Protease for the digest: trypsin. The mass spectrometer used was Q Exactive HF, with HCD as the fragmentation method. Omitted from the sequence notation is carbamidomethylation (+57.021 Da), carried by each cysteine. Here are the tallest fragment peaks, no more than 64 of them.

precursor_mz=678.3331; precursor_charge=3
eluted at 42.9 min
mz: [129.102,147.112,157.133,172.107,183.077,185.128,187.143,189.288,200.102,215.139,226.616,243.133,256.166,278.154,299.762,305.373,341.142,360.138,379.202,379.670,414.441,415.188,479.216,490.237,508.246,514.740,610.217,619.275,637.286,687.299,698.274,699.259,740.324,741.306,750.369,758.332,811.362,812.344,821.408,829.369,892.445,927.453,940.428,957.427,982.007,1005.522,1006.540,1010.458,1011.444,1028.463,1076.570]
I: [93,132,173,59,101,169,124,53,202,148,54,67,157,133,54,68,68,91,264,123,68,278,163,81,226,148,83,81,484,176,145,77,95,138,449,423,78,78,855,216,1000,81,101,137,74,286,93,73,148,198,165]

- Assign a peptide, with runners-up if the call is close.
  ITANGDDAAQALAAIEETMK
Reliability: almost certain, 99%

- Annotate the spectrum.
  [(892.445, "y8"), (821.408, "y7"), (637.286, "y5"), (750.369, "y6"), (758.332, "b8"), (1005.522, "y9"), (379.202, "y3"), (508.246, "y4"), (829.369, "b9"), (200.102, "AQ internal"), (1028.463, "b11"), (687.299, "b7"), (157.133, "AL-28 internal"), (185.128, "AL internal"), (1076.570, "y10"), (256.166, "ALA internal"), (1011.444, "b11-17"), (215.139, "b2"), (741.306, "b8-17"), (957.427, "b10"), (278.154, "y2"), (147.112, "y1"), (187.143, "a2"), (740.324, "b8-18"), (129.102, "y1-18"), (360.138, "EET internal"), (490.237, "y4-18"), (619.275, "y5-18"), (811.362, "b9-18"), (812.344, "b9-17"), (1010.458, "b11-18"), (243.133, "IE internal"), (172.107, "AQ-28 internal")]

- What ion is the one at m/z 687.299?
  The peak at m/z 687.299 is b7: the first 7 residues (ITANGDD), charge 1+.

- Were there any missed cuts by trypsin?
  It has none.

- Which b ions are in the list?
  b2, b7, b8, b9, b10 and b11.

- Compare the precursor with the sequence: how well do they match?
  The theoretical value, m/z 678.3334, yields a relative error of -0.4 ppm.